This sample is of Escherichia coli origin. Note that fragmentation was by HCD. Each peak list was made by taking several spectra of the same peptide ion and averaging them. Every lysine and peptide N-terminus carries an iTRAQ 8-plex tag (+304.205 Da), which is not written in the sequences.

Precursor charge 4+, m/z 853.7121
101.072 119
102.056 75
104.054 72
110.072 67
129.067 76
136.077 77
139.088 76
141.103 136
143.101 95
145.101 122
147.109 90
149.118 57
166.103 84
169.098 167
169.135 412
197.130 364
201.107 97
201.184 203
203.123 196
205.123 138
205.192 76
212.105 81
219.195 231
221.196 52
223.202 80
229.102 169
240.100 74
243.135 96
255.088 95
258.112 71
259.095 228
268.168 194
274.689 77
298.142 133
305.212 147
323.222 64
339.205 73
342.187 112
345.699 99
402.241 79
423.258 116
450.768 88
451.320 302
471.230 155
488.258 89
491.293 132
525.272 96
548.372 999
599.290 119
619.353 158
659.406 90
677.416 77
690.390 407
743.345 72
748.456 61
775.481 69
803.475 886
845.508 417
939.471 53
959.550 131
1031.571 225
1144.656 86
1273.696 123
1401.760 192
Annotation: {"immonium Q": 101.072, "immonium E": 102.056, "immonium M": 104.054, "internal-AG": 129.067, "internal-PA-CO": 141.103, "internal-PA": 169.098, "internal-PV-CO": 169.135, "internal-PV": 197.130, "internal-PM-CO": 201.107, "internal-NP": 212.105, "internal-PM": 229.102, "internal-EQ-H2O": 240.100, "internal-LE": 243.135, "internal-EQ": 258.112, "internal-PVA": 268.168, "y2++": 274.689, "internal-PAE": 298.142, "whole tag": 305.212, "internal-PVAA": 339.205, "internal-LPM": 342.187, "y5++": 423.258, "y1": 451.320, "internal-PMLE": 471.230, "b1": 491.293, "internal-PVAAGE": 525.272, "y2": 548.372, "internal-PMLEQ": 599.290, "b2": 619.353, "y3-H2O": 659.406, "y3": 677.416, "b3": 690.390, "y4": 748.456, "a4": 775.481, "b4": 803.475, "y5": 845.508, "y6": 959.550, "b6": 1031.571, "b7": 1144.656, "b8": 1273.696, "b9": 1401.760}
Candidate peptides:
* WQALPMLEQPVAAGEMSPVINPAEPK - 99%
Elemental formula: C140[13C]14H247N37[15N]2O43S2; Bond coverage: 14 of 25; Order not fixed by the main ion series: P5-M6, P10-I20